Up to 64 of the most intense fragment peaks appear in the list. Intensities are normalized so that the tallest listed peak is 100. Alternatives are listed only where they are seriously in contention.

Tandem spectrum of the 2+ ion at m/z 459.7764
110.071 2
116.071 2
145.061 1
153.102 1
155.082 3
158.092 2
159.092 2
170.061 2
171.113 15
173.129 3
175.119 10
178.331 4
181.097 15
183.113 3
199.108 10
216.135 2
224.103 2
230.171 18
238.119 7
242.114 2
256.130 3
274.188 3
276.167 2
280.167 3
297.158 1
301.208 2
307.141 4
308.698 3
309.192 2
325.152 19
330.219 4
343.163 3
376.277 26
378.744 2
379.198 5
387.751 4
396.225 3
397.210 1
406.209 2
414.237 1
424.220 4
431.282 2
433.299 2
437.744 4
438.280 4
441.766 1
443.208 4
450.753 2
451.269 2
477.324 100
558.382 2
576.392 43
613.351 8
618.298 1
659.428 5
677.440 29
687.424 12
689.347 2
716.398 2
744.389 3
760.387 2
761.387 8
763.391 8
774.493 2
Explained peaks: 376.277: y1, 477.324: y2, 576.392: y3, 677.440: y4, 774.493: y5, 387.751: y5++, 145.061: b2, 242.114: b3, 343.163: b4, 558.382: y3-H2O, 659.428: y4-H2O, 330.219: y4-H2O++, 378.744: y5-H2O++, 224.103: b3-H2O, 325.152: b4-H2O, 424.220: b5-H2O, 451.269: parent-NH3++, 155.082: internal GP, 171.113: internal PT-CO, 181.097: internal PT-H2O, 199.108: internal PT, 238.119: internal GPT-H2O, 256.130: internal GPT, 230.171: intact tag
Top candidate: SGPTVTK(+229.16)
Conf.: high
Mods: a TMT 6/10/11-plex tag on K7
Formula: C37[13C]4H72N9[15N]O13
Calculated monoisotopic mass: 917.5385 Da
Error: -0.3 ppm
Matched intensity: 71%
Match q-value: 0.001
Species: Homo sapiens
Order not shown by the fragments: S1-G2

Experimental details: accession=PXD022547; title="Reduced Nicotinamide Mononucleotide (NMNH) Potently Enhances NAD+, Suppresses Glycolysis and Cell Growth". Species: Homo sapiens. The digest was prepared with trypsin. Fragmentation was carried out by HCD, with Orbitrap Fusion Lumos as the instrument.